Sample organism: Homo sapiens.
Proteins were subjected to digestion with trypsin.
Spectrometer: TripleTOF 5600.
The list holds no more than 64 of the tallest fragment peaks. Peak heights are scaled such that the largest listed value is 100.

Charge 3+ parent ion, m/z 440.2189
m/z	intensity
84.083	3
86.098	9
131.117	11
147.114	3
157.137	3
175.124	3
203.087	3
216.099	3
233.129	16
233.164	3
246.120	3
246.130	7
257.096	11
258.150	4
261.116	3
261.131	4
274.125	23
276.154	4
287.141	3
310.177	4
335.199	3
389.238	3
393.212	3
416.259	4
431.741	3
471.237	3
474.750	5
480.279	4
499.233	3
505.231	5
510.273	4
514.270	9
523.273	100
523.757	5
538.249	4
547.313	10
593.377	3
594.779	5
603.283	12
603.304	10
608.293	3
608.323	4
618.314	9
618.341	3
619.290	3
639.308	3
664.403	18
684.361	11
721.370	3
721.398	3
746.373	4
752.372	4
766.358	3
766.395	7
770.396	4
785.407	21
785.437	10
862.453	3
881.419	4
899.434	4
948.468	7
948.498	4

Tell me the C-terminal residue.
Lysine, i.e. K.

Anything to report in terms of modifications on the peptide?
Yes, as follows: carbamidomethylation on C2.

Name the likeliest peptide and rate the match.
  LC[+57.0215]PYTHGTLEK | 99%

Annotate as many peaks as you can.
imm. L/I 86.098
y1 147.114
a2 246.130
y2-18 258.150
b2 274.125
y2 276.154
y3 389.238
y7^2+ 393.212
y8^2+ 474.750
int PYTH 499.233
y9-18^2+ 514.270
y9^2+ 523.273
y5 547.313
y10-17^2+ 594.779
y10^2+ 603.283
y6 684.361
y7 785.407
y8 948.468

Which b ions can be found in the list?
b2.

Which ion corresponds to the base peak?
The ion observed at m/z 523.273 is y9^2+. It represents the last 9 residues (PYTHGTLEK), charge 2+.

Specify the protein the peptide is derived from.
Zinc finger protein 462 (ZNF462, Q96JM2), residues 1581 to 1591.

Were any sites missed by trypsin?
No, none.